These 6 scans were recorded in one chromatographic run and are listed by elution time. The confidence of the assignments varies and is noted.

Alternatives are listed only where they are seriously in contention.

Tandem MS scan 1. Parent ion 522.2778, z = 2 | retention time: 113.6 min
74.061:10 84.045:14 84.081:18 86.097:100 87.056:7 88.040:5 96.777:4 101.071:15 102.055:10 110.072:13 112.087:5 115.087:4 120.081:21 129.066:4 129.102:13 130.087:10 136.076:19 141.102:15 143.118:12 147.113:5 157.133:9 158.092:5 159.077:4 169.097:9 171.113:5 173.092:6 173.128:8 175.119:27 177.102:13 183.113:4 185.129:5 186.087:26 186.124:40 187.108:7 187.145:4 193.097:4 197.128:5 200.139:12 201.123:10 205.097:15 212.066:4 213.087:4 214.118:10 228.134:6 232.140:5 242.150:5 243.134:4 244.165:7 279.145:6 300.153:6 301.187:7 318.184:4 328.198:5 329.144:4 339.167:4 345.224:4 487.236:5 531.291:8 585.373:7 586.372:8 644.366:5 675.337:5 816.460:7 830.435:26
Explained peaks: 86.10 -> immonium L/I, 186.12 -> a2+, 175.12 -> y1+, 830.44 -> y8+, 214.12 -> b2+, 531.29 -> y5+, 87.06 -> a1+, 300.15 -> internal DAL, 88.04 -> immonium D, 112.09 -> immonium R-NH3, 158.09 -> y1-NH3+, 644.37 -> y6+, 328.20 -> y3-NH3+, 329.14 -> b3+, 345.22 -> y3+
Peptide: (cam)-GVDALADAVR, 65%

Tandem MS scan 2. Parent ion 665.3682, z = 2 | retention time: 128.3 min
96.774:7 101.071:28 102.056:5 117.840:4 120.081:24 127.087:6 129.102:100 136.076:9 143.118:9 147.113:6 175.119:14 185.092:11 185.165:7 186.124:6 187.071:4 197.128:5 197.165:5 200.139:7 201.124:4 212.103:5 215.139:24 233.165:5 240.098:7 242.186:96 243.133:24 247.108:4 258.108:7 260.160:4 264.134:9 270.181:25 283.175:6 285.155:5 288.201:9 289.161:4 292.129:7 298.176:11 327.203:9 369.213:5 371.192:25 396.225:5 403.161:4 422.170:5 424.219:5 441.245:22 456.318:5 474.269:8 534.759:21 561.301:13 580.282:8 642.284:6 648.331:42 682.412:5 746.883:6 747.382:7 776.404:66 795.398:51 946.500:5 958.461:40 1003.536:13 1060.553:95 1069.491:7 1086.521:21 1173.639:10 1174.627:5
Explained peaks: 129.10 -> a1+, 242.19 -> a2+, 1060.55 -> y12+, 776.40 -> y8+, 270.18 -> b2+, 441.25 -> b5+, 175.12 -> y1+, 1003.54 -> y11+, 1173.64 -> y13+, 327.20 -> b3+, 136.08 -> immonium Y, 580.28 -> y6+, 292.13 -> internal GAY, 946.50 -> y10+, 285.16 -> internal IGGG, 197.13 -> internal PV, 289.16 -> y3+
Peptide: (cam)-VIGGGLPVGAYGGR, 80%

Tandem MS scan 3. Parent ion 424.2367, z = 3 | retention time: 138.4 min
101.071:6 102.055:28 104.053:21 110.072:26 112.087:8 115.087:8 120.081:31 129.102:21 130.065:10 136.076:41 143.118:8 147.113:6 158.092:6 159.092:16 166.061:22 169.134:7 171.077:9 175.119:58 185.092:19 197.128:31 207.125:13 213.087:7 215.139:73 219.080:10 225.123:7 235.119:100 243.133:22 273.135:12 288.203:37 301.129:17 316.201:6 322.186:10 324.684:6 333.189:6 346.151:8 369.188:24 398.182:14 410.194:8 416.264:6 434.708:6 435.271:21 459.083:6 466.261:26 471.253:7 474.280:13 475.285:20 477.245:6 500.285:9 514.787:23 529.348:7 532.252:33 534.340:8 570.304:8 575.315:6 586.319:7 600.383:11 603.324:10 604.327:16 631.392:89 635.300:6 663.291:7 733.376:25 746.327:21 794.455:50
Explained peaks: no assignments
Peptide: no peptide assigned

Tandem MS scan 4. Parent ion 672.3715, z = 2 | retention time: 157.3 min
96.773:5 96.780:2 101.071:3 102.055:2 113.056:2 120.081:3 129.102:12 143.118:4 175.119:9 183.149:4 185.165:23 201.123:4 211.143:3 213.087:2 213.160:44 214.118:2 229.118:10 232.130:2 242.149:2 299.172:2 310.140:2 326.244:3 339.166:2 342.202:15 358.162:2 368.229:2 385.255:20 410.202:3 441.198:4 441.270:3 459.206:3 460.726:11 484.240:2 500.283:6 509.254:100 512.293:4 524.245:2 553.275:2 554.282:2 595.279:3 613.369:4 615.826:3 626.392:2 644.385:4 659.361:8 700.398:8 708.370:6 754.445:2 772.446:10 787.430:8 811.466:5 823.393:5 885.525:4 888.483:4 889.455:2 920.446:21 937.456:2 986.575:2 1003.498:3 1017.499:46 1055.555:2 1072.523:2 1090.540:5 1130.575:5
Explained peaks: no assignments
Peptide: no reliable match

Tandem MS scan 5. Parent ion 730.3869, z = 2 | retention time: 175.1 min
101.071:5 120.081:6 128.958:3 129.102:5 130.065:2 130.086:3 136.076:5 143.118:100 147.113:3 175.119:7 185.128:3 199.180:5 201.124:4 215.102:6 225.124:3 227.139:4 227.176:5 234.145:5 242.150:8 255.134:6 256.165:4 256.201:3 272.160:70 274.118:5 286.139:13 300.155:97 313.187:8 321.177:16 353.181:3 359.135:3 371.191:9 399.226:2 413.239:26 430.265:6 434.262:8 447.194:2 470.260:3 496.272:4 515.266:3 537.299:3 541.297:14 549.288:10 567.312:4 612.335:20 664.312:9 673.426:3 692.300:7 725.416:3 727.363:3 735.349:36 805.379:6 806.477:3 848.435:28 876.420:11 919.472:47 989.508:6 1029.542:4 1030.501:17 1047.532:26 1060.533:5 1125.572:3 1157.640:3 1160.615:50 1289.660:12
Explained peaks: 143.12 -> a1+, 300.16 -> b2+, 272.16 -> a2+, 1160.62 -> y11+, 919.47 -> y9+, 735.35 -> y7+, 848.44 -> y8+, 413.24 -> b3+, 1047.53 -> y10+, 612.34 -> b5+, 1030.50 -> y10-NH3+, 541.30 -> b4+, 1289.66 -> y12+, 549.29 -> y5+, 371.19 -> internal EIQ, 664.31 -> y6+, 242.15 -> internal IQ, 313.19 -> internal IQA, 434.26 -> y4+, 215.10 -> internal DV, 101.07 -> immonium Q, 234.15 -> y2+, 129.10 -> y1-H2O+, 201.12 -> internal VT, 256.17 -> internal ALA, 725.42 -> b6+, 185.13 -> internal AL, 353.18 -> internal EIQ-H2O, 147.11 -> y1+, 1125.57 -> b10+, 515.27 -> y10-H2O++, 130.09 -> y1-NH3+
Peptide: (cam)-LEIQALADDVTSK, 85%
Residues the ladder does not order: none

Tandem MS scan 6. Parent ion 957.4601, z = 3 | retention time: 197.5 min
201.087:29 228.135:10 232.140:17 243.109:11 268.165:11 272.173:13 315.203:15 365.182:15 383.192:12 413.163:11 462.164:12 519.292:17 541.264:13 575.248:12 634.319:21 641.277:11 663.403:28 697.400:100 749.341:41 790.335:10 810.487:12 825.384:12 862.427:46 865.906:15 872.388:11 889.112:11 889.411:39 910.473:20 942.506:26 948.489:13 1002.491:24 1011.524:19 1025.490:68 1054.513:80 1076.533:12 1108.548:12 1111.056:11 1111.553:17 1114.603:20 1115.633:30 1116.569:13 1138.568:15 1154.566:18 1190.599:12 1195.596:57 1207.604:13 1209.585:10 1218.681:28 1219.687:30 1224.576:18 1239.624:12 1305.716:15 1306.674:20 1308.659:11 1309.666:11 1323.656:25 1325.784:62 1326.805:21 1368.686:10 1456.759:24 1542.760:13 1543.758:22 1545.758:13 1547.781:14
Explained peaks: no assignments
Peptide: not identified

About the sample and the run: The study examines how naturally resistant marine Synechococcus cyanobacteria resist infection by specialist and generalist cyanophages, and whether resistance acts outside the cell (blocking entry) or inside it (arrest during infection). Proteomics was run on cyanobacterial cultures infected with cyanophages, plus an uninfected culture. Recorded for this sample: organism: Synechococcus; treatment: cyanophage infection. The enzyme used for digestion was trypsin. The instrument was Q Exactive, and the fragmentation method was HCD.